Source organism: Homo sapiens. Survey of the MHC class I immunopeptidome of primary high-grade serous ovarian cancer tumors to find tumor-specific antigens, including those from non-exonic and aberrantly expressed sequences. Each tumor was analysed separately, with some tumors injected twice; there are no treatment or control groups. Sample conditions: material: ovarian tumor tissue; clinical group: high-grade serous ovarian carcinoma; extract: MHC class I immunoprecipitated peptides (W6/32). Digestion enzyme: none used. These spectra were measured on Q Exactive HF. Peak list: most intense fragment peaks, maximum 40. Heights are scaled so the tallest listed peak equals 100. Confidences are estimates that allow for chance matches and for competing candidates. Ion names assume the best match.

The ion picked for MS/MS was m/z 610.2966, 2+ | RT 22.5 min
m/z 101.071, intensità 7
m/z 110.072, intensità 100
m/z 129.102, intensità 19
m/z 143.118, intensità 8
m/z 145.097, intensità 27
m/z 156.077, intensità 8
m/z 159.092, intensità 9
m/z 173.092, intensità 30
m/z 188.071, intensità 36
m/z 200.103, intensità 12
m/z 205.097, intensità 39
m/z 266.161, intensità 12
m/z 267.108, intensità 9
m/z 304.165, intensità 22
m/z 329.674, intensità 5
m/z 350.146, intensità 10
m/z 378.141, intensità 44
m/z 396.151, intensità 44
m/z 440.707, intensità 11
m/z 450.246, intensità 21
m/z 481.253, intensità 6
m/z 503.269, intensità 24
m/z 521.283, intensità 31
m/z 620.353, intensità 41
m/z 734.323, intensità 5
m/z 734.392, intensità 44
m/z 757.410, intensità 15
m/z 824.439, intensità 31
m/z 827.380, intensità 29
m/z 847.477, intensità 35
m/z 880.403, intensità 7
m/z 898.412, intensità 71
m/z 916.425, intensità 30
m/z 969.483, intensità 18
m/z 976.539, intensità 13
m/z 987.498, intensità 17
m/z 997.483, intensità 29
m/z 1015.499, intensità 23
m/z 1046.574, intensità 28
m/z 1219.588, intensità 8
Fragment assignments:
y1 +W: 205.10
y2 +V: 304.17
y7: 824.44
y8²⁺ +H: 481.25
b3 +EEH: 396.15
b8: 916.43
b9 +V: 1015.50
b3-H2O: 378.14
b6-H2O²⁺: 350.15
b7-H2O: 827.38
b8-H2O: 898.41
b9-H2O: 997.48
a9: 987.50
parent: 1219.59
int HK: 266.16
int EH: 267.11
int PSHK: 450.25
int PSHKA: 521.28
int PSHKAV: 620.35
imm. H: 110.07
imm. W: 159.09
Possible sequences:
  EEHPSHKAVW	0.90
Modified residues: none
Molecular formula: C55H78N16O16
Precursor mass error: +0.4 ppm
Backbone bonds with an ion: 4 of 9
Source protein: BAG family molecular chaperone regulator 5 (BAG5, Q9UL15)
Residues: 361-370
Residues the ladder does not order: P4-A8